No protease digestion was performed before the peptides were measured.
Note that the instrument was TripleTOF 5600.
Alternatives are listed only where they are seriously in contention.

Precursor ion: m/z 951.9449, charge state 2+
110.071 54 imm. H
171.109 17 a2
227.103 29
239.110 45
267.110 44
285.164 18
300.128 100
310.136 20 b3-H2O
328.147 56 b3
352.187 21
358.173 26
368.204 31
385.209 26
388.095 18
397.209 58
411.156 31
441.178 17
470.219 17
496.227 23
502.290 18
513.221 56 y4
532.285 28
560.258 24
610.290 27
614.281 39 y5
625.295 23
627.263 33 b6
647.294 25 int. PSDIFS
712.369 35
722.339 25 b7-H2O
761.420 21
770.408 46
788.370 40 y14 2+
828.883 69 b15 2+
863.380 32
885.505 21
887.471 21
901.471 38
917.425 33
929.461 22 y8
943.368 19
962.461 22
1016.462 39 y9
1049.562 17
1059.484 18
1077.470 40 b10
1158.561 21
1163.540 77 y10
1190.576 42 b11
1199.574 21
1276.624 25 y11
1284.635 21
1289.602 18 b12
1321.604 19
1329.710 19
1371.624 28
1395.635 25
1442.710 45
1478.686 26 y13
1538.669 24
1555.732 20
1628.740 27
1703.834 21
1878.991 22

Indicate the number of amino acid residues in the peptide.
The peptide is 17 residues long.

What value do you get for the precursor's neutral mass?
1901.875 Da [(m/z − 1.00728) × 2].

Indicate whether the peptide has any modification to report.
No, none.

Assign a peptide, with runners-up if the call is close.
TPEPSDIFSCIVTHEID (prob. 0.99)